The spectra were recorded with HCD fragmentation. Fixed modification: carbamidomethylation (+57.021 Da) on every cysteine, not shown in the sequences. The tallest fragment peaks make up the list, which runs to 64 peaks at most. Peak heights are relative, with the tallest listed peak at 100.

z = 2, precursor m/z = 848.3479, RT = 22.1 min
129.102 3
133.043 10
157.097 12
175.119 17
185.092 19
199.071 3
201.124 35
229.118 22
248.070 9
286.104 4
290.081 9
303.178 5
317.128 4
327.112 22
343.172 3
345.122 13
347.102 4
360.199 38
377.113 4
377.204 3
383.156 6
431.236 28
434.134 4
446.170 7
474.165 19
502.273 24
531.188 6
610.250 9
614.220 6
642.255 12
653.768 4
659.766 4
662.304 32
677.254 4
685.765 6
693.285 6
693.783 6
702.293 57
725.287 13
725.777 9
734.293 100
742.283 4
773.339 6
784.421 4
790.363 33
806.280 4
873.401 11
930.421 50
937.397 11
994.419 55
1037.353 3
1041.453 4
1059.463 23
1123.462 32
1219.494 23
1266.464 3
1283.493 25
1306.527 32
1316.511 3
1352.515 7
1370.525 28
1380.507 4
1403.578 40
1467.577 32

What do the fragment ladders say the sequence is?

With m/z 848.3479 and charge 2+, the precursor has a neutral mass of 1694.681 Da.

y series, read from the C-terminus, starting from water plus a proton (19.018):
y1 175.119: +156.101 = R
y2 303.178: +128.059 = Q
y3 360.199: +57.021 = G
y4 431.236: +71.037 = A
y5 502.273: +71.037 = A
y6 662.304: +160.031 = C(+57.02)
y7 790.363: +128.059 = Q
y8 937.397: +147.034 = M(+15.99)
y9 994.419: +57.022 = G
y10 1123.462: +129.043 = E
y11 1283.493: +160.031 = C(+57.02)
y12 1370.525: +87.032 = S
y13 1467.577: +97.052 = P
From: last y ion; to: whole peptide (MH+); difference: 228.11 = a gap that may be D + L/I, or E + V, or M + P (this step gives no order)

Result: [gap 228.11]PSCEGM[Oxidation]QCAAGQR, incomplete where a mass is shown.

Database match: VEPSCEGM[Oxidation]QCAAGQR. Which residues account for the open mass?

Gap 228.11 -> VE (228.111)
Total: 1694.681 Da calculated, 1694.681 Da from the precursor.

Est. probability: 0.99
Annotation:
ion	m/z
y1+	175.119
y2+	303.178
y3+	360.199
y4+	431.236
y5+	502.273
y6+	662.304
y7+	790.363
y8+	937.397
y9+	994.419
y10+	1123.462
y11+	1283.493
y11++	642.255
y12+	1370.525
y12++	685.765
y13+	1467.577
y13++	734.293
b2+	229.118
y3-NH3+	343.172
y7-NH3+	773.339
y8-CH4SO+	873.401
y9-CH4SO+	930.421
y10-CH4SO+	1059.463
y11-CH4SO+	1219.494
y11-NH3+	1266.464
y11-CH4SO++	610.250
y12-CH4SO+	1306.527
y12-H2O+	1352.515
y12-CH4SO++	653.768
y12-NH3++	677.254
y13-CH4SO+	1403.578
y13-CH4SO++	702.293
y13-H2O++	725.287
y13-NH3++	725.777
a2+	201.124
internal PS-CO	157.097
internal PS	185.092
internal SC	248.070
internal CE	290.081
internal PSC-H2O	327.112
internal PSC	345.122
internal CEG	347.102
internal SCE	377.113
internal SCEG	434.134
internal EPSC	474.165
internal PSCEG	531.188
imm. C(cam)	133.043